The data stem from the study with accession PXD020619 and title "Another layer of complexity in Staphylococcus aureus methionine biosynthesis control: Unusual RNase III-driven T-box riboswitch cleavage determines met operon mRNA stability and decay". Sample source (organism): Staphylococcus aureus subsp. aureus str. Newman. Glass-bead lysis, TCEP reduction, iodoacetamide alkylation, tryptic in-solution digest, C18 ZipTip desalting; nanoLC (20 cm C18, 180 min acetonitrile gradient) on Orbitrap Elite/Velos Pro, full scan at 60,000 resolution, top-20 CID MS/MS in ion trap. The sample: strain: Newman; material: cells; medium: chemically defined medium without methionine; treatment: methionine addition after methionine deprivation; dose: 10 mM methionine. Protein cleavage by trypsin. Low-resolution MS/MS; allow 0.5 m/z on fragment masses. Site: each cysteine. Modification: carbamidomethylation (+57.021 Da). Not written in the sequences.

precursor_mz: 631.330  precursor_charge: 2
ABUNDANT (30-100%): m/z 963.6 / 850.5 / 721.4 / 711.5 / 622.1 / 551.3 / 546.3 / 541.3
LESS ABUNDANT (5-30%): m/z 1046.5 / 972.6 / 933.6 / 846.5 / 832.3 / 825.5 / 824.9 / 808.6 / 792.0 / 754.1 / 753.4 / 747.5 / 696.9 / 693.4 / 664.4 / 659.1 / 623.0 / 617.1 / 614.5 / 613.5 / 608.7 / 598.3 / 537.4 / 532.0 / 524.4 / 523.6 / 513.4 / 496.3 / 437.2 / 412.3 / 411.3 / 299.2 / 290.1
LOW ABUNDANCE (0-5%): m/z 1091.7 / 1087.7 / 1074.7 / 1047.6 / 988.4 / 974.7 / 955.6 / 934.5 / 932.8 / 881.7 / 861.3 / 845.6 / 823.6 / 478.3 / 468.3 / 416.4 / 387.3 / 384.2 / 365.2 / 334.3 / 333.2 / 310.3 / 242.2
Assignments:
- y2, 290.1
- b3, 299.2
- a4, 384.2
- b4, 412.3
- y3, 437.2
- y9-18(2+), 537.4
- b5, 541.3
- y9(2+), 546.3
- y4, 551.3
- b6, 598.3
- precursor-18(2+), 622.1
- y5, 664.4
- b7-18, 693.4
- b7, 711.5
- y6, 721.4
- b8, 825.5
- y7, 850.5
- y8, 963.6
- b9, 972.6
- b10, 1087.7
Rank 1: GLQLEGLNFDR
Posterior probability: 0.99
Elemental formula: C55H88N16O18 | Monoisotopic mass: 1260.6463 Da | Matched intensity: 60% | Backbone bonds with an ion: 9 of 10 | Observed mass: 1260.645 Da